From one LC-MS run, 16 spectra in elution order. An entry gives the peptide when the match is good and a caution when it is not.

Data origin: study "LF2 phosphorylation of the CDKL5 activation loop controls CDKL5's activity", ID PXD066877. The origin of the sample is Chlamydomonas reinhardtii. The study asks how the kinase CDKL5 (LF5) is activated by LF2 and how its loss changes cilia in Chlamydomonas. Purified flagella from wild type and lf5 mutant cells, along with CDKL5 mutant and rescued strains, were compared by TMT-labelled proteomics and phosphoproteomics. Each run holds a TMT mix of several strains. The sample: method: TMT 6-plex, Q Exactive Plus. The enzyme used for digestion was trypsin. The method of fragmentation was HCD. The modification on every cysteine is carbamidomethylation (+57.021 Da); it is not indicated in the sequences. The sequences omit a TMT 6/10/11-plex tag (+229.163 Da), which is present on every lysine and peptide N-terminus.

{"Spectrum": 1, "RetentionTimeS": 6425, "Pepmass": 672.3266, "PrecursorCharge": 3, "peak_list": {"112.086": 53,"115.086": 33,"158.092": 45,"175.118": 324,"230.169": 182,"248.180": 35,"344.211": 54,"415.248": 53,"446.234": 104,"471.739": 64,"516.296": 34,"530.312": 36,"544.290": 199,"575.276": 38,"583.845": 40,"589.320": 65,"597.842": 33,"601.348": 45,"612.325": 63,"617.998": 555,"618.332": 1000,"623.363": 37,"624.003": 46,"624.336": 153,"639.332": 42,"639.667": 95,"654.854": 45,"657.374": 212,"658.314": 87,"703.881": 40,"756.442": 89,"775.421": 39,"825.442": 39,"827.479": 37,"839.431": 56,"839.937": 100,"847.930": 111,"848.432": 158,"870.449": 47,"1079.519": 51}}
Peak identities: 175.118: y1 +R; 446.234: y4 +AAE; 575.276: y5 +E; 344.211: b1 +N; 415.248: b2 +A; 544.290: b3 +E; 657.374: b4 +L; 756.442: b5 +V; 827.479: b6 +A; 158.092: y1-NH3; 658.314: y6-CH4SO; 597.842: b9-H3PO4++; 516.296: a3; 639.332: precursor-H3PO4+++; 112.086: imm R-NH3; 230.169: intact tag; 639.667: precursor-H3PO4+++ M+1
Candidates, best first:
#1 NAELVAT[Phospho]QRM[Oxidation]EAAER selected as M+1 (prob. 99%)
Residues the ladder does not order: T7-M10, A12-E14

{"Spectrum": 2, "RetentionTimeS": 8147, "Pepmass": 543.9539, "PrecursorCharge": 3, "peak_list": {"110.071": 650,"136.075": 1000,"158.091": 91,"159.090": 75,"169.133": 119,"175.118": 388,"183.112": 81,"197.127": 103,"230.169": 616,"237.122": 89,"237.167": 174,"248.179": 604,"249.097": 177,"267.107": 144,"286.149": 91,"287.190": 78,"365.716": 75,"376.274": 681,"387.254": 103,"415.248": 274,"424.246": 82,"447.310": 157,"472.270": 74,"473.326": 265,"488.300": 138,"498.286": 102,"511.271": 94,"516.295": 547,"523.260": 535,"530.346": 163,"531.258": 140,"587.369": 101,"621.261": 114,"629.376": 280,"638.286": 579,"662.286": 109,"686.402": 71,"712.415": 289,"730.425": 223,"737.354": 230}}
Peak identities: 175.118: y1 +R; 523.260: y4 +GYQ; 638.286: y5 +N[Deamidated]; 737.354: y6 +V; 287.190: b1 +G; 415.248: b2 +Q; 516.295: b3 +T; 629.376: b4 +L; 730.425: b5 +T; 158.091: y1-NH3; 286.149: y2-NH3; 621.261: y5-NH3; 498.286: b3-H2O; 712.415: b5-H2O; 387.254: a2; 488.300: a3; 136.075: imm Y; 230.169: intact tag
Candidates, best first:
#1 GQTLTYVN[Deamidated]GYQR (prob. 99%)
Error: +2.3 ppm
Residues the ladder does not order: G9-Q11

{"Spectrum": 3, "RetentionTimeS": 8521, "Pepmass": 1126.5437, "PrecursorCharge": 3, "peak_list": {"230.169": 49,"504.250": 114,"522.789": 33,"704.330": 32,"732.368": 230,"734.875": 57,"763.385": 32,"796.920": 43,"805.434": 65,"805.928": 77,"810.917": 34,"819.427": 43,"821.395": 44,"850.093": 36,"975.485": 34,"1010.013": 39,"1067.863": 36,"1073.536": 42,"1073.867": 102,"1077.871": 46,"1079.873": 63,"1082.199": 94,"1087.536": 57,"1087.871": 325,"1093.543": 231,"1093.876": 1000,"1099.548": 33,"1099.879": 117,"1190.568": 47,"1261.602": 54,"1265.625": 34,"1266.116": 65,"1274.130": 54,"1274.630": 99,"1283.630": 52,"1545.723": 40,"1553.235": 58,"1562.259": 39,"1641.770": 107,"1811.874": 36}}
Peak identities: 504.250: y5; 704.330: y7 +AE; 975.485: y10 +ASL; 1190.568: y12 +SQ; 1261.602: y13 +A; 1641.770: y17; 821.395: y17++; 1811.874: y19 +GL; 732.368: b6; 522.789: b8++ +RR; 1274.130: y25-H3PO4++; 819.427: b14-H3PO4++; 1093.543: precursor-H3PO4+++; 230.169: intact tag; 1093.876: precursor-H3PO4+++ M+1; 1274.630: y25-H3PO4++ M+1
Candidates, best first:
#1 SSGVGDRRPS[Phospho]QEGLPGPEASQASLAESQGGR selected as M+1 (prob. 90%)
Residues the ladder does not order: S1-D6, P9-E12, G13-L14, P15-E18, S20-Q21, A22-L24, A25-E26, S27-R31

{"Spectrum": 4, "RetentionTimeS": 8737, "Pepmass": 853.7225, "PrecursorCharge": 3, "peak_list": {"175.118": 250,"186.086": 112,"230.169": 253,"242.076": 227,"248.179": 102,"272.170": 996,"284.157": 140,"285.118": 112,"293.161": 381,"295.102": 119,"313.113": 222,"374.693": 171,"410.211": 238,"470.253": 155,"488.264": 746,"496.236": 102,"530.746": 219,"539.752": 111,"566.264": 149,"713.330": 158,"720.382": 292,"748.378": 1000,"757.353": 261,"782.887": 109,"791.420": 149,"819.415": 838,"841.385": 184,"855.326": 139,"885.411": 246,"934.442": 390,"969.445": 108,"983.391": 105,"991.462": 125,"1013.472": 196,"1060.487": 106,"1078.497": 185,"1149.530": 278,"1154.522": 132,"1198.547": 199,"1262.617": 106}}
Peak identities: 175.118: y1 +R; 272.170: y2 +P; 855.326: y9; 983.391: y11 +GA; 488.264: b4; 748.378: b6 +PY; 819.415: b7 +A; 934.442: b8 +N[Deamidated]; 991.462: b9 +G; 1078.497: b10 +S; 1149.530: b11 +A; 1262.617: b12 +L; 757.353: y9-H3PO4; 885.411: y11-H3PO4; 1013.472: y13-H3PO4; 1198.547: y16-H3PO4; 470.253: b4-H2O; 1060.487: b10-H2O; 720.382: a6; 791.420: a7; 186.086: internal-GGA; 230.169: intact tag
Candidates, best first:
#1 GGGSPYAN[Deamidated]GSALGGAGAGAGSGGGT[Phospho]SPR selected as M+1 (prob. 90%)
Residues the ladder does not order: G1-S4, P5-Y6, G13-A17, G18-A19, G20-S26

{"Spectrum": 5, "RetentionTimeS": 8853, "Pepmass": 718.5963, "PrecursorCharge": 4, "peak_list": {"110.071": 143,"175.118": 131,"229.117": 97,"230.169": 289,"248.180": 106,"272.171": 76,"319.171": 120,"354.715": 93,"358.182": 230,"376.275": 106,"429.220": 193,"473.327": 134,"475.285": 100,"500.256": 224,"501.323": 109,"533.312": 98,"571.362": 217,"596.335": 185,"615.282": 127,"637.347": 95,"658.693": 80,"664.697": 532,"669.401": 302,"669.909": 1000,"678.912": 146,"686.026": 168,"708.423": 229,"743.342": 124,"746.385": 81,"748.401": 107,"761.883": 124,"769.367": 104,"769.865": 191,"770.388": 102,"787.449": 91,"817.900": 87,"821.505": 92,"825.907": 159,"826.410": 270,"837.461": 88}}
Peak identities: 175.118: y1 +R; 533.312: b3 +TTT; 748.401: b5 +TN; 769.367: b12++; 825.907: b13++ +L; 358.182: y4-H3PO4; 429.220: y5-H3PO4; 500.256: y6-H3PO4; 615.282: y7-H3PO4; 743.342: y9-H3PO4; 230.169: intact tag; 769.865: b12++ M+1; 826.410: b13++ M+1
Candidates, best first:
#1 TTTTNNTSSDERLPPLAGADAAGGS[Phospho]R selected as M+2 (prob. 90%)
Residues the ladder does not order: T1-T3, T4-N5, N6-R12, P14-S25

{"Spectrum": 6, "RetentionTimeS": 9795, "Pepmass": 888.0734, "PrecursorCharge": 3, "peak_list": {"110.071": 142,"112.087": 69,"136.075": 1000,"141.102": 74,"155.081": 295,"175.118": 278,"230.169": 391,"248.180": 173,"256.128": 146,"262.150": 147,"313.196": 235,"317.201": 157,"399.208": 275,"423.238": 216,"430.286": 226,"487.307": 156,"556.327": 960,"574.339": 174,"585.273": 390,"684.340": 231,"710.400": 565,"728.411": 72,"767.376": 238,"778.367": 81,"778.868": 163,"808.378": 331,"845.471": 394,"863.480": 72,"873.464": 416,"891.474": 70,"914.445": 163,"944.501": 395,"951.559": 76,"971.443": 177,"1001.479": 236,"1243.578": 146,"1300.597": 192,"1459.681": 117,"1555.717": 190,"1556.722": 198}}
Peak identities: 175.118: y1 +R; 262.150: y2 +S; 399.208: y3 +H; 585.273: y5 +GE; 684.340: y6 +V; 317.201: b1 +S; 430.286: b2 +L; 487.307: b3 +G; 808.378: b6 +S[Phospho]PG; 971.443: b7 +Y; 767.376: y7-CH4SO; 914.445: y8-CH4SO; 1001.479: y9-CH4SO; 1243.578: y12-CH4SO; 1300.597: y13-CH4SO; 1555.717: y16-CH4SO; 556.327: b4-H3PO4; 710.400: b6-H3PO4; 873.464: b7-H3PO4; 944.501: b8-H3PO4; 155.081: internal-PG; 256.128: internal-PGT; 110.071: imm H; 112.087: imm R-NH3; 136.075: imm Y; 230.169: intact tag; 1556.722: y16-CH4SO M+1
Candidates, best first:
#1 SLGS[Phospho]PGYAPGTGGGQSFM[Oxidation]VGEHSR selected as M+1 (prob. 95%)
Residues the ladder does not order: S4-G6, A8-M18, G20-E21

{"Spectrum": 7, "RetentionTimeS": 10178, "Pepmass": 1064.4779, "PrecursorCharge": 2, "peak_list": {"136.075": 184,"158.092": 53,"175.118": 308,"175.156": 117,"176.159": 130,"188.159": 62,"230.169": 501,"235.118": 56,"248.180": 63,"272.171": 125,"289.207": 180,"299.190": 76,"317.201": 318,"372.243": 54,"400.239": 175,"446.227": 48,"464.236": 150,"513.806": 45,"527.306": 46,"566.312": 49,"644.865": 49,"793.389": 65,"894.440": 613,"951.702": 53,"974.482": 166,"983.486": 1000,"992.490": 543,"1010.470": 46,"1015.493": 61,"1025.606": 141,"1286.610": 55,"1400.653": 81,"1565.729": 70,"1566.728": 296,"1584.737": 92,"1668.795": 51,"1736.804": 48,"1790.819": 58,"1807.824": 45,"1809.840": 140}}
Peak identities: 175.118: y1 +R; 793.389: y9; 894.440: y10 +T; 317.201: b1 +S; 464.236: b2 +M[Oxidation]; 158.092: y1-NH3; 1565.729: y17-H3PO4; 400.239: b2-CH4SO; 446.227: b2-H2O; 289.207: a1; 136.075: imm Y; 230.169: intact tag; 1566.728: y17-H3PO4 M+1
Candidates, best first:
#1 SM[Oxidation]PS[Phospho]GGLYDTGGGGGGLYR selected as M+1 (prob. 85%)
Residues the ladder does not order: P3-D9, G11-Y18

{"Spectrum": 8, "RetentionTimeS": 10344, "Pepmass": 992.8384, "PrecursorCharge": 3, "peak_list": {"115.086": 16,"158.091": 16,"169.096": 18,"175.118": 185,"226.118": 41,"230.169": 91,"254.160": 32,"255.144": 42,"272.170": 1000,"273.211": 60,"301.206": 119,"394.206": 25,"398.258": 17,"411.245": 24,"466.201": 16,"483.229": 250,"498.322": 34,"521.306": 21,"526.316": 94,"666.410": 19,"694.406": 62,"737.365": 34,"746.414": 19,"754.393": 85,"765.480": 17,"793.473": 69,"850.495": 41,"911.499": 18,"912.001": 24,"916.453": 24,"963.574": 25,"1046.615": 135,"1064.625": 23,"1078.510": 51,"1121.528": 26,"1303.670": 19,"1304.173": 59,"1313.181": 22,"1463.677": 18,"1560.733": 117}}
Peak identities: 175.118: y1 +R; 272.170: y2 +P; 754.393: y6; 916.453: y19++; 301.206: b1 +A; 398.258: b2 +P; 526.316: b3 +Q; 694.406: b5 +PA; 793.473: b6 +V; 850.495: b7 +G; 963.574: b8 +L; 158.091: y1-NH3; 254.160: y2-H2O; 255.144: y2-NH3; 737.365: y6-NH3; 1046.615: b9-H3PO4; 1303.670: b26-H3PO4++; 273.211: a1; 498.322: a3; 666.410: a5; 765.480: a6; 169.096: internal-PA; 226.118: internal-PQ; 394.206: internal-PQPA; 483.229: internal-DPNR; 230.169: intact tag; 1304.173: b26-H3PO4++ M+1
Candidates, best first:
#1 APQPAVGLT[Phospho]PPSSAPAAAAAADPNRDPR selected as M+1 (prob. 55%)
#2 APQPAVGLTPPSS[Phospho]APAAAAAADPNRDPR selected as M+1 (prob. 15%)
#3 APQPAVGLTPPS[Phospho]SAPAAAAAADPNRDPR selected as M+1 (prob. 15%)
Positional isomers that this scan does not fully resolve.

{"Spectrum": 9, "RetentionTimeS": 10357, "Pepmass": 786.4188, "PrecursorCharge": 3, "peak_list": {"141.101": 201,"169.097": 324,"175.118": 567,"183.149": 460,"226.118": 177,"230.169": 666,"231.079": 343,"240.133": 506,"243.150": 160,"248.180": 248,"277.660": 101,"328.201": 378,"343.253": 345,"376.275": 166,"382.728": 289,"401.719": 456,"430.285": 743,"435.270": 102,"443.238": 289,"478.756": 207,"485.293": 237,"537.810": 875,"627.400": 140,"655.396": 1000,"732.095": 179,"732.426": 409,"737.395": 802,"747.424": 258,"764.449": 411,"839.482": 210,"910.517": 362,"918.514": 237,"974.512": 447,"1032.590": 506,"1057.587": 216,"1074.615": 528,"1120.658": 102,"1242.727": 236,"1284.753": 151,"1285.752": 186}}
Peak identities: 175.118: y1 +R; 485.293: y4 +PGR; 243.150: y4++; 343.253: b1 +I; 430.285: b2 +S; 655.396: b4 +PQ; 974.512: b7 +M[Oxidation]TA; 277.660: y5-H3PO4++; 764.449: y7-H3PO4; 382.728: y7-H3PO4++; 1074.615: y11-H3PO4; 537.810: y11-H3PO4++; 1284.753: y13-H3PO4; 839.482: b6-CH4SO; 910.517: b7-CH4SO; 1120.658: b9-CH4SO; 627.400: a4; 141.101: internal-AP-CO; 169.097: internal-AP; 226.118: internal-PQ; 240.133: internal-PAA; 230.169: intact tag; 1285.752: y13-H3PO4 M+1
Candidates, best first:
#1 ISPQM[Oxidation]TAPLPAAAPLS[Phospho]PGRR selected as M+1 (prob. 90%)
Residues the ladder does not order: P3-Q4, M5-A7, P8-S16, P17-R19

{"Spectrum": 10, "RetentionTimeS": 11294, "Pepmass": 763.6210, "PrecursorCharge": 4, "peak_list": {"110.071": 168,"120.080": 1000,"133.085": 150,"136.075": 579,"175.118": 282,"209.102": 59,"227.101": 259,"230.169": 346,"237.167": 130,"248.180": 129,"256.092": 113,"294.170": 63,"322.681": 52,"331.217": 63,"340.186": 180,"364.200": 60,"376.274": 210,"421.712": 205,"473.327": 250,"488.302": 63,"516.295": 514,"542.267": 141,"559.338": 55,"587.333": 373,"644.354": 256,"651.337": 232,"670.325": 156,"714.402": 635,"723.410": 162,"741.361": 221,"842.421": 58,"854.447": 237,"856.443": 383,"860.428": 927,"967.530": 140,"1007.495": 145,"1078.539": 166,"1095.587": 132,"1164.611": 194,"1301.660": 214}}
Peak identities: 175.118: y1 +R; 542.267: y4 +HTE; 670.325: y5 +Q; 741.361: y6 +A; 854.447: y7 +L; 967.530: y8 +I; 1095.587: y9 +Q; 331.217: b1 +T; 516.295: b4 +GGA; 587.333: b5 +A; 644.354: b6 +G; 860.428: b8 +TD; 1007.495: b9 +F; 1078.539: b10 +A; 1164.611: y10-H3PO4; 1301.660: y11-H3PO4; 651.337: y11-H3PO4++; 856.443: y15-H3PO4++; 842.421: b8-H2O; 488.302: a4; 559.338: a5; 209.102: internal-AH; 227.101: internal-PE; 340.186: internal-PEL; 110.071: imm H; 120.080: imm F; 136.075: imm Y; 230.169: intact tag
Candidates, best first:
#1 TGGAAGTDFAYPELAHS[Phospho]QILAQHTER selected as M+1 (prob. 99%)
Residues the ladder does not order: G2-A4, T7-D8, Y11-S17, H23-E25

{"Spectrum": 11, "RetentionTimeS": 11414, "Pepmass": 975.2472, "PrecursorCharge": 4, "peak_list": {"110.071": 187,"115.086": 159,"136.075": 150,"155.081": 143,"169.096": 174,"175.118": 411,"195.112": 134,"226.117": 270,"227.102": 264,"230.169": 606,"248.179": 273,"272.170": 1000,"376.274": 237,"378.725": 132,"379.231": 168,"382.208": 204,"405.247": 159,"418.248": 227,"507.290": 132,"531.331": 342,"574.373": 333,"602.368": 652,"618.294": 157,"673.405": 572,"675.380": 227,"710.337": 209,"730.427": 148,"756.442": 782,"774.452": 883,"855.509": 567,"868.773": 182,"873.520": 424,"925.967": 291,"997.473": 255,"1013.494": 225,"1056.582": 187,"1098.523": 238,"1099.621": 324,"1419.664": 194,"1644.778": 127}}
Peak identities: 175.118: y1 +R; 272.170: y2 +P; 418.248: b2 +ST; 531.331: b3 +I; 602.368: b4 +A; 673.405: b5 +A; 774.452: b6 +T; 873.520: b7 +V; 1099.621: b9 +PE; 997.473: y13-H3PO4; 1098.523: y14-H3PO4; 618.294: y15-H3PO4++; 1419.664: y17-H3PO4; 710.337: y17-H3PO4++; 1644.778: y19-H3PO4; 1013.494: y23-H3PO4++; 756.442: b6-H2O; 855.509: b7-H2O; 574.373: a4; 155.081: internal-PG; 169.096: internal-AP; 195.112: internal-PP; 226.117: internal-QP; 227.102: internal-PE; 379.231: internal-PPIA; 382.208: internal-PGVQ; 405.247: internal-PPPI; 507.290: internal-PPIAQ; 110.071: imm H; 230.169: intact tag
Candidates, best first:
#1 STIAATVPEPPPIAQAPGVQPQPSHTGSGGGAGAAAS[Phospho]PR selected as M+1 (prob. 80%)
#2 STIAATVPEPPPIAQAPGVQPQPSHTGS[Phospho]GGGAGAAASPR selected as M+1 (prob. 10%)
Positional isomers that this scan does not fully resolve.

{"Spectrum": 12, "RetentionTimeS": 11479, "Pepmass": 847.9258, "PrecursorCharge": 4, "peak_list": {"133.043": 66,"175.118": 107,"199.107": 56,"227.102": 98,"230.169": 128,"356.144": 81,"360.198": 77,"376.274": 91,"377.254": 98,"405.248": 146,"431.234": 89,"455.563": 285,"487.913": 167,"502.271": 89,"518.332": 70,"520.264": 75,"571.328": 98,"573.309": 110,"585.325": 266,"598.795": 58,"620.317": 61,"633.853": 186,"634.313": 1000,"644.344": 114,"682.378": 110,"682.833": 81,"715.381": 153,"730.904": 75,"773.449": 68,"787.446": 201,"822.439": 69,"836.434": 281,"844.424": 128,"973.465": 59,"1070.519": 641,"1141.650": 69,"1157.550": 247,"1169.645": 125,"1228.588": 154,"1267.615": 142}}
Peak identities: 175.118: y1 +R; 360.198: y3 +GQ; 431.234: y4 +A; 502.271: y5 +A; 573.309: y6 +A; 644.344: y7 +A; 715.381: y8 +A; 844.424: y9 +E; 973.465: y10 +E; 1070.519: y11 +P; 1157.550: y12 +S; 1228.588: y13 +A; 598.795: b9++; 1267.615: b10 +A; 634.313: b10++; 682.833: b11++ +P; 836.434: b14++ +PPI; 1169.645: b10-H3PO4; 585.325: b10-H3PO4++; 633.853: b11-H3PO4++; 682.378: b12-H3PO4++; 730.904: b13-H3PO4++; 787.446: b14-H3PO4++; 199.107: internal-PE-CO; 227.102: internal-PE; 356.144: internal-PEE; 405.248: internal-PPPI; 518.332: internal-PPPIL; 133.043: imm C(cam); 230.169: intact tag
Candidates, best first:
#1 TS[Phospho]PRLSTSGAPPPILSGCAASPEEAAAAAGQR selected as M+1 (prob. 35%)
#2 T[Phospho]SPRLSTSGAPPPILSGCAASPEEAAAAAGQR selected as M+1 (prob. 15%)
#3 TSPRLS[Phospho]TSGAPPPILSGCAASPEEAAAAAGQR selected as M+1 (prob. 15%)
#4 TSPRLSTS[Phospho]GAPPPILSGCAASPEEAAAAAGQR selected as M+1 (prob. 10%)
Positional isomers that this scan does not fully resolve.

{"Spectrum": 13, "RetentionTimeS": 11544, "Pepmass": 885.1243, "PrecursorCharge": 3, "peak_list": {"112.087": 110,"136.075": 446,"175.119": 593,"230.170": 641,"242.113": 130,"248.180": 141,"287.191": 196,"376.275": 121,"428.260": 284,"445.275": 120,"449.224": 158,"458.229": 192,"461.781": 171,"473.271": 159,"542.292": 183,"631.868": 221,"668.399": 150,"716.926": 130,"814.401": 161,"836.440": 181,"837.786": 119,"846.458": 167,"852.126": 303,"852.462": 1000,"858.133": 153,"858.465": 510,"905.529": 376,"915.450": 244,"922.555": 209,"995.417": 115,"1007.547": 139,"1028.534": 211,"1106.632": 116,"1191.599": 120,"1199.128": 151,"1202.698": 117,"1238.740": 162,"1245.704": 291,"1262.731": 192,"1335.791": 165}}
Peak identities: 175.119: y1 +R; 428.260: y4 +PGV; 922.555: y8; 461.781: y8++; 1262.731: y12; 631.868: y12++; 287.191: b1 +G; 473.271: b2 +W; 905.529: y8-NH3; 1245.704: y12-NH3; 542.292: b3-H3PO4; 814.401: b6-H3PO4; 915.450: b7-H3PO4; 995.417: b7-H2O; 1028.534: b8-H3PO4; 1191.599: b9-H3PO4; 445.275: a2; 852.126: precursor-H3PO4+++; 242.113: internal-PSG; 112.087: imm R-NH3; 136.075: imm Y; 230.170: intact tag; 852.462: precursor-H3PO4+++ M+1
Candidates, best first:
#1 GWS[Phospho]TGNTLYTPSGVPIQRPGVR selected as M+1 (prob. 90%)
#2 GWST[Phospho]GNTLYTPSGVPIQRPGVR selected as M+1 (prob. 10%)
Positional isomers that this scan does not fully resolve.
Residues the ladder does not order: S3-T10, P11-V14, P15-R18, P19-V21

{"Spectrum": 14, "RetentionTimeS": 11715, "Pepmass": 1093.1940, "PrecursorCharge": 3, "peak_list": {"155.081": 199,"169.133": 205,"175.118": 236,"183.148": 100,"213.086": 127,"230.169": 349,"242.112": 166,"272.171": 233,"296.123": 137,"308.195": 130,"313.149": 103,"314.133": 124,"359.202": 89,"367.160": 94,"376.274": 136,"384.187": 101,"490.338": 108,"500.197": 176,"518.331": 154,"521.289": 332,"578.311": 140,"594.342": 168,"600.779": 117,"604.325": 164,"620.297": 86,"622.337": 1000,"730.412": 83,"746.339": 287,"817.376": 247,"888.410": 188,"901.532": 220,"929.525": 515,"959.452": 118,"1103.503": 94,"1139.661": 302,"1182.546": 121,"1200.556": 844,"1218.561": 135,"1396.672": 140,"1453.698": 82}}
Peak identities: 175.118: y1 +R; 272.171: y2 +P; 359.202: y3 +S; 620.297: y6 +SSS; 521.289: b3 +YGA; 622.337: b4 +T; 929.525: b7 +PPL; 1139.661: b9 +PL; 746.339: y8-H3PO4; 817.376: y9-H3PO4; 888.410: y10-H3PO4; 959.452: y11-H3PO4; 1103.503: y13-H3PO4; 1200.556: y14-H3PO4; 600.779: y14-H3PO4++; 1396.672: y16-H3PO4; 1453.698: y17-H3PO4; 604.325: b4-H2O; 594.342: a4; 901.532: a7; 155.081: internal-GP; 213.086: internal-PD; 242.112: internal-SGP; 296.123: internal-PDT-H2O; 308.195: internal-PPL; 313.149: internal-PGSA; 314.133: internal-PDT; 384.187: internal-PGSAA; 500.197: internal-PDTAD; 518.331: internal-PPLPL; 230.169: intact tag
Candidates, best first:
#1 YGATPPLPLPDTADSGPVPGSAAAGS[Phospho]SSSSPR selected as M+1 (prob. 85%)
Residues the ladder does not order: Y1-A3, P5-L7, P8-L9, P10-S26

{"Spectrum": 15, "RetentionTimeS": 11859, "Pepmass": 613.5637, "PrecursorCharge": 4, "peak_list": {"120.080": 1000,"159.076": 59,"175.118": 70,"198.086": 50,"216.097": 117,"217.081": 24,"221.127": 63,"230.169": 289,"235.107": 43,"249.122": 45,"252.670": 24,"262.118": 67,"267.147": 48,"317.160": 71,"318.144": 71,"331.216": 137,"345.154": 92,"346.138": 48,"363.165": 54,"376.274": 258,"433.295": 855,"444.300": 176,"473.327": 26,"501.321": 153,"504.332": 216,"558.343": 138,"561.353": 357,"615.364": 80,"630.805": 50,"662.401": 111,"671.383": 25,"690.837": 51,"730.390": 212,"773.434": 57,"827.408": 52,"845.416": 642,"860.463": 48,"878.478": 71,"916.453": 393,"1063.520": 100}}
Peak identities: 376.274: y1 +K; 433.295: y2 +G; 504.332: y3 +A; 252.670: y3++; 561.353: y4 +G; 662.401: y5 +T; 878.478: y7 +SE; 331.216: b1 +T; 444.300: b2 +I; 501.321: b3 +G; 558.343: b4 +G; 615.364: b5 +G; 730.390: b6 +D; 845.416: b7 +D; 916.453: b8 +A; 1063.520: b9 +F; 773.434: y6-H2O; 860.463: y7-H2O; 827.408: b7-H2O; 473.327: a3; 159.076: internal-TG; 198.086: internal-NT-H2O; 216.097: internal-NT; 217.081: internal-SE; 221.127: internal-TF-CO; 235.107: internal-FS; 249.122: internal-TF; 262.118: internal-FN; 345.154: internal-FNT-H2O; 363.165: internal-FNT; 120.080: imm F; 230.169: intact tag
Candidates, best first:
#1 TIGGGDDAFNTFFSETGAGK selected as M+1 (prob. 99%)
Residues the ladder does not order: N10-F13, S14-E15

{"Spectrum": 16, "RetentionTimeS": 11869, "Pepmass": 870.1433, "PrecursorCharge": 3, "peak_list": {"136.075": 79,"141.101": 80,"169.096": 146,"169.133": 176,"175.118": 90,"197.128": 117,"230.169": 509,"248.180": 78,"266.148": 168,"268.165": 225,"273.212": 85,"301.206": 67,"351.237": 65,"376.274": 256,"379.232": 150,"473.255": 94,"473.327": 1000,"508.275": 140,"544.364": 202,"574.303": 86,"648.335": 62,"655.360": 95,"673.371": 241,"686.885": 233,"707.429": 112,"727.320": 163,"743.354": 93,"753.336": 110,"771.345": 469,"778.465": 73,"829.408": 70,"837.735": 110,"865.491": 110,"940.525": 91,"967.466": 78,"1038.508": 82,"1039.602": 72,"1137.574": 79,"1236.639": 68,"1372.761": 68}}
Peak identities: 376.274: y1 +K; 473.327: y2 +P; 544.364: y3 +A; 707.429: y4 +Y; 778.465: y5 +A; 865.491: y6 +S; 1372.761: y11; 686.885: y11++; 771.345: b5; 967.466: b7 +PV; 1038.508: b8 +A; 1137.574: b9 +V; 1236.639: b10 +V; 473.255: b3-H3PO4; 574.303: b4-H3PO4; 673.371: b5-H3PO4; 753.336: b5-H2O; 940.525: b8-H3PO4; 1039.602: b9-H3PO4; 743.354: a5; 141.101: internal-PA-CO; 169.096: internal-PA; 169.133: internal-VP-CO; 197.128: internal-VP; 266.148: internal-PPA; 268.165: internal-PVA; 379.232: internal-PPAL; 508.275: internal-PPALE; 136.075: imm Y; 230.169: intact tag
Candidates, best first:
#1 SSS[Phospho]TVPVAVVPPALESAYAPK (prob. 55%)
#2 SS[Phospho]STVPVAVVPPALESAYAPK (prob. 30%)
#3 S[Phospho]SSTVPVAVVPPALESAYAPK (prob. 10%)
#4 SSST[Phospho]VPVAVVPPALESAYAPK (prob. 5%)
Positional isomers that this scan does not fully resolve.